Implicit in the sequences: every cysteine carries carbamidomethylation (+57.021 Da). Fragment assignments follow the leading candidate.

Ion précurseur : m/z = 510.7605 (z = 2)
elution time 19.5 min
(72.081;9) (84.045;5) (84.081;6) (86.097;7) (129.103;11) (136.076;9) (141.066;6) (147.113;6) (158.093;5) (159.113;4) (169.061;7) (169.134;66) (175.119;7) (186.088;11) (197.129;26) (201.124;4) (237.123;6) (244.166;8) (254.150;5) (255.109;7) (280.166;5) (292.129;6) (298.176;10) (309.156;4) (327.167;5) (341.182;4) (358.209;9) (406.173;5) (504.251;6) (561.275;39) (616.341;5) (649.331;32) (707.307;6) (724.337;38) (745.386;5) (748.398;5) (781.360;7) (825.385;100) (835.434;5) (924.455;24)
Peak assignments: immonium V 72.08, immonium Q-NH3 84.05, immonium K-NH3 84.08, y1-H2O+ 129.10, immonium Y 136.08, y1+ 147.11, a2+ 158.09, b2-NH3+ 169.06, b2+ 186.09, y2+ 244.17, b3-H2O+ 255.11, y3-NH3+ 341.18, y3+ 358.21, internal-YQN 406.17, y5+ 649.33, y6+ 748.40, y7+ 835.43
Hits:
- ANSVYQNPK, probability 0.99
Molecular formula: C44H69N13O15 | Theoretical neutral mass: 1019.5036 Da | Precursor mass error: +2.8 ppm | Precursor neutral mass: 1019.506 Da | Specificity: one end was not made by the enzyme

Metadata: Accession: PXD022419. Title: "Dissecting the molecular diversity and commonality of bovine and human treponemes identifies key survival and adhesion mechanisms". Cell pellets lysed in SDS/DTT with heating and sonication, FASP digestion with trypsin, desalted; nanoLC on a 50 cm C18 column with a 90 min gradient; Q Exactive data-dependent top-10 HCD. The sample was digested using trypsin. Mass spectrometer: Q Exactive.